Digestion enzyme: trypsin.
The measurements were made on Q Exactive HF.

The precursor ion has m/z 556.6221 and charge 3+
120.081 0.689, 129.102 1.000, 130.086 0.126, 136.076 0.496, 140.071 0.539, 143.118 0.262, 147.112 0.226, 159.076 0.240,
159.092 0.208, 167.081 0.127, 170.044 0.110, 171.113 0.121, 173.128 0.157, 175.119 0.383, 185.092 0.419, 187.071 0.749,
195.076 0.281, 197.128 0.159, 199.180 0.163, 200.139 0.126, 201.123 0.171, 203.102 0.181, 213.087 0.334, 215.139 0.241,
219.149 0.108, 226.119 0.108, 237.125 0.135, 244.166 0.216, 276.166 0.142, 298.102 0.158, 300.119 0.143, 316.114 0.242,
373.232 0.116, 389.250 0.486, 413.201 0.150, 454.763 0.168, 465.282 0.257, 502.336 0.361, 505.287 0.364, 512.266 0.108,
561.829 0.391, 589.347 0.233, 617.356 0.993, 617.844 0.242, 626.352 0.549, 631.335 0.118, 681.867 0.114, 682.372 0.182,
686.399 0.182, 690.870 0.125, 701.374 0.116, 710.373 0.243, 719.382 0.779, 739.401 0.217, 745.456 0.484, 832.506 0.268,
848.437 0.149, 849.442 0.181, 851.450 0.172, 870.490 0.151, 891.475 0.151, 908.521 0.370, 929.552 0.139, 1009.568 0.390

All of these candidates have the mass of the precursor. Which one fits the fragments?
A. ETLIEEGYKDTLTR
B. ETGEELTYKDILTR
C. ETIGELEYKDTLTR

Pick B, ETGEELTYKDILTR.

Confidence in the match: confident, 99%
Peaks accounted for:
mz,ion
175.119,y1
276.166,y2
389.250,y3
502.336,y4
617.356,y5
745.456,y6
373.232,y6^2
908.521,y7
454.763,y7^2
1009.568,y8
505.287,y8^2
561.829,y9^2
626.352,y10^2
690.870,y11^2
719.382,y12^2
681.867,y11-H2O^2
710.373,y12-H2O^2
213.087,b2-H2O
203.102,a2
159.076,internal TG
187.071,internal GE
197.128,internal LT-H2O
215.139,internal LT
298.102,internal GEE-H2O
316.114,internal GEE
136.076,imm(Y)
682.372,y11-H2O^2 M+1